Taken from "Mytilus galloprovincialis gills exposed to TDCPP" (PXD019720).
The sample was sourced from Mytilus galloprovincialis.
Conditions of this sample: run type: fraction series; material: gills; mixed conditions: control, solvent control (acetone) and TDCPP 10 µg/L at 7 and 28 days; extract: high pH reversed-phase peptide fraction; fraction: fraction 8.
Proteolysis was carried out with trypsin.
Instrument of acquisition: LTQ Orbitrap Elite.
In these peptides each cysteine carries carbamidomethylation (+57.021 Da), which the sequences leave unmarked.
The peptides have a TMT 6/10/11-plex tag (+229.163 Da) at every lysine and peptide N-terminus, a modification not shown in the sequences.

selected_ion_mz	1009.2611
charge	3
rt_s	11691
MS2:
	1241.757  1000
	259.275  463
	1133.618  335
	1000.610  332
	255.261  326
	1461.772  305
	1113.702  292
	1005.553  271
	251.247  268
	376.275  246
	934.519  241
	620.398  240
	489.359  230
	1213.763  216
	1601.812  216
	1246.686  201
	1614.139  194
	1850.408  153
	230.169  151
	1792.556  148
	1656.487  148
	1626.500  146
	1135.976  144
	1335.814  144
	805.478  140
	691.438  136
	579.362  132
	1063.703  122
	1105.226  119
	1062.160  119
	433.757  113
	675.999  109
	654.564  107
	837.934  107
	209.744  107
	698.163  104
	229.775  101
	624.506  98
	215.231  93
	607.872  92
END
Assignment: GKLNELQPLISQLQAENAMLK
Reliability: confident
Alternative assignments: none
PTMs: only the fixed ones
Chemical formula: C126[13C]12H236N31[15N]3O38S
Monoisotopic mass: 3024.7614 Da
Error: +0.0 ppm
Intensity explained: 53%
Cleavages seen: 13 of 20
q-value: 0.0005
Taxon: Mytilus galloprovincialis
Neutral mass: 3024.761 Da
What each peak is:
- 1241.76: b7
- 1133.62: y8
- 1000.61: b5
- 1461.77: y11
- 1113.70: b6
- 1005.55: y7
- 376.28: y1
- 934.52: y6
- 620.40: y3
- 489.36: y2
- 1213.76: a7
- 1246.69: y9
- 230.17: tag ion
- 805.48: y5
- 691.44: y4